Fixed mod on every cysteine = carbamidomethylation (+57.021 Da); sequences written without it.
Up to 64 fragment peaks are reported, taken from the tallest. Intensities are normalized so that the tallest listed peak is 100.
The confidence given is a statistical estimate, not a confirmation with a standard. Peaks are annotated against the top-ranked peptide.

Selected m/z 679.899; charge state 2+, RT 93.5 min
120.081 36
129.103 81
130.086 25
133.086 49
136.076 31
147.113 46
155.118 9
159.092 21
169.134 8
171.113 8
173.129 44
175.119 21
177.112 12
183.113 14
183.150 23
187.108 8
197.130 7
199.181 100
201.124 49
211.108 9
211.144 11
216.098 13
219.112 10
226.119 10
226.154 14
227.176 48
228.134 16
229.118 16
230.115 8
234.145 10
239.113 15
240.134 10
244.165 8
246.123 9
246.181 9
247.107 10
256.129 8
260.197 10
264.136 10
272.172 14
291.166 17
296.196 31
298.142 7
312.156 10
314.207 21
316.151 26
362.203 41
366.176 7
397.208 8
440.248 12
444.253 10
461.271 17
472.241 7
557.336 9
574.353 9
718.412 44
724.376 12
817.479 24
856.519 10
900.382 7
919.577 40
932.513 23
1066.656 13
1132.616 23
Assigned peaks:
ion	m/z
y1	147.113
y2	234.145
y3	291.166
y4	362.203
y5	461.271
y6	574.353
y8	718.412
y9	817.479
y10	932.513
y12	1132.616
b2	227.176
b3	314.207
y1-H2O	129.103
y1-NH3	130.086
y6-NH3	557.336
b3-H2O	296.196
a2	199.181
AGS internal	216.098
VAG internal	228.134
SLD-H2O internal	298.142
SLD internal	316.151
Candidates:
* LLSLDVGSLVAGSK (99%)
Calculated monoisotopic mass: 1357.7817 Da
Explained intensity: 49%
Backbone bonds with an ion: 11 of 13
Protein match: Heat shock protein hsp98 (HSP98, A0A8H4HGN2)
Residues: 258-271
Organism: Aspergillus fumigatus
Observed mass: 1357.783 Da

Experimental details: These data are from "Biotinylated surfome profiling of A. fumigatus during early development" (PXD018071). Sample origin: Aspergillus fumigatus CEA10. Conditions of this sample: strain: CEA10; extract: SDS buffer extract. The protein sample was treated with trypsin for digestion. Which instrument? Q Exactive HF.